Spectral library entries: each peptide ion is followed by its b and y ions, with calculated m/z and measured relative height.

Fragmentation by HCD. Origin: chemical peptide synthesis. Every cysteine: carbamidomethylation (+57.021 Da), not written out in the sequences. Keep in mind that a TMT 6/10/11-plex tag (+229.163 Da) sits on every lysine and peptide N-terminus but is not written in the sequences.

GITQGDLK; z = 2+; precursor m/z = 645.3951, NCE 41
287.192 <0.540> "b1"
376.276 <0.420> "y1"
400.276 <0.430> "b2"
489.360 <1.000> "y2"
501.323 <0.260> "b3"
604.387 <0.090> "y3"
629.382 <0.250> "b4"
661.408 <0.310> "y4"
686.403 <0.090> "b5"
789.467 <0.180> "y5"
801.430 <0.850> "b6"
890.514 <0.290> "y6"
914.514 <0.110> "b7"
1003.599 <0.050> "y7"

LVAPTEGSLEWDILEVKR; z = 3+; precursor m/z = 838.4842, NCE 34
175.119 <0.230> "y1"
266.692 <0.023> "y2²⁺"
316.226 <0.138> "y3²⁺"
343.254 <0.747> "b1"
380.748 <0.023> "y4²⁺"
437.290 <0.034> "y5²⁺"
442.323 <0.747> "b2"
493.832 <0.839> "y6²⁺"
513.360 <0.919> "b3"
532.377 <0.069> "y2"
551.345 <0.034> "y7²⁺"
631.445 <0.126> "y3"
644.385 <0.333> "y8²⁺"
708.906 <0.092> "y9²⁺"
711.460 <0.103> "b5"
760.488 <0.138> "y4"
808.964 <0.034> "y11²⁺"
837.475 <0.241> "y12²⁺"
840.503 <0.161> "b6"
873.572 <0.218> "y5"
897.524 <0.103> "b7"
901.996 <0.080> "y13²⁺"
952.520 <0.126> "y14²⁺"
984.556 <0.230> "b8"
986.656 <0.230> "y6"
1001.046 <1.000> "y15²⁺"
1036.565 <0.621> "y16²⁺"
1086.099 <0.368> "y17²⁺"
1097.640 <0.103> "b9"
1101.683 <0.310> "y7"
1170.167 <0.195> "b17²⁺"
1226.683 <0.184> "b10"
1287.762 <0.195> "y8"
1416.805 <0.126> "y9"
1527.789 <0.115> "b12"
1529.889 <0.023> "y10"
1673.942 <0.046> "y12"
1904.033 <0.023> "y14"

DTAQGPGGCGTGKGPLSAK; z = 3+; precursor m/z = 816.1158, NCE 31
345.197 <0.430> "b1"
376.276 <0.370> "y1"
446.245 <0.260> "b2"
447.313 <0.150> "y2"
517.282 <0.310> "b3"
534.345 <0.300> "y3"
579.884 <0.140> "y7²⁺"
608.395 <0.270> "y8²⁺"
645.341 <0.650> "b4"
658.919 <0.150> "y9²⁺"
687.429 <0.200> "y10²⁺"
702.362 <0.430> "b5"
744.482 <0.320> "y5"
799.415 <0.100> "b6"
823.422 <0.700> "b13²⁺"
851.933 <0.360> "b14²⁺"
856.436 <0.110> "b7"
872.993 <0.760> "y14²⁺"
901.503 <1.000> "y15²⁺"
913.458 <0.110> "b8"
957.001 <0.360> "b16²⁺"
965.533 <0.340> "y16²⁺"
1000.517 <0.180> "b17²⁺"
1001.051 <0.440> "y17²⁺"
1036.036 <0.130> "b18²⁺"
1051.575 <0.520> "y18²⁺"
1073.488 <0.110> "b9"
1130.510 <0.070> "b10"
1231.557 <0.090> "b11"

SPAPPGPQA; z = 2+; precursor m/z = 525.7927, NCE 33
218.114 <0.030> "y2"
315.166 <0.280> "y3"
317.202 <0.080> "b1"
372.188 <0.020> "y4"
469.241 <0.110> "y5"
485.292 <1.000> "b3"
566.293 <0.280> "y6"
582.345 <0.080> "b4"
679.398 <0.010> "b5"
736.419 <0.700> "b6"

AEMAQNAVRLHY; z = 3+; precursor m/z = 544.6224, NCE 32
182.081 <0.440> "y1"
301.207 <0.050> "b1"
319.140 <0.170> "y2"
344.200 <0.050> "y5²⁺"
430.250 <0.570> "b2"
432.224 <0.050> "y3"
436.741 <0.080> "y7²⁺"
500.770 <0.060> "y8²⁺"
561.290 <0.970> "b3"
588.325 <0.340> "y4"
600.821 <0.730> "b9²⁺"
632.328 <1.000> "b4"
657.364 <0.730> "b10²⁺"
687.394 <0.520> "y5"
725.893 <0.530> "b11²⁺"
758.431 <0.480> "y6"
760.386 <0.390> "b5"
872.474 <0.640> "y7"
945.466 <0.070> "b7"
1000.532 <0.160> "y8"
1071.569 <0.050> "y9"

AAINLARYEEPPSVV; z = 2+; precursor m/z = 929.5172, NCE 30
217.155 <0.050> "y2"
301.207 <0.230> "b1"
372.244 <0.290> "b2"
401.239 <0.110> "y4"
470.301 <0.090> "b7²⁺"
485.328 <0.190> "b3"
498.292 <1.000> "y5"
551.832 <0.020> "b8²⁺"
599.371 <0.120> "b4"
616.353 <0.210> "b9²⁺"
627.335 <0.020> "y6"
680.875 <0.810> "b10²⁺"
712.456 <0.090> "b5"
729.401 <0.360> "b11²⁺"
777.927 <0.070> "b12²⁺"
783.493 <0.070> "b6"
821.444 <0.440> "b13²⁺"
870.978 <0.310> "b14²⁺"
939.594 <0.040> "b7"
1075.542 <0.040> "y9"
1102.657 <0.020> "b8"
1146.579 <0.030> "y10"
1231.700 <0.080> "b9"
1259.663 <0.030> "y11"
1360.742 <0.320> "b10"
1373.706 <0.090> "y12"
1457.795 <0.020> "b11"
1486.790 <0.030> "y13"
1557.827 <0.050> "y14"

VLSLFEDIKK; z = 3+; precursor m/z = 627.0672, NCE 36
329.239 <0.340> "b1"
367.270 <0.060> "y2²⁺"
376.276 <0.170> "y1"
423.812 <1.000> "y3²⁺"
442.323 <0.180> "b2"
481.326 <0.180> "y4²⁺"
529.355 <0.160> "b3"
545.847 <0.060> "y5²⁺"
619.381 <0.130> "y6²⁺"
642.439 <0.150> "b4"
675.924 <0.090> "y7²⁺"
719.440 <0.270> "y8²⁺"
733.534 <0.080> "y2"
752.463 <0.090> "b9²⁺"
775.982 <0.450> "y9²⁺"
789.507 <0.090> "b5"
918.550 <0.090> "b6"
961.645 <0.060> "y4"
1033.577 <0.410> "b7"
1090.687 <0.060> "y5"
1146.661 <0.040> "b8"
1237.756 <0.060> "y6"
1350.840 <0.020> "y7"
1437.872 <0.030> "y8"
1550.956 <0.020> "y9"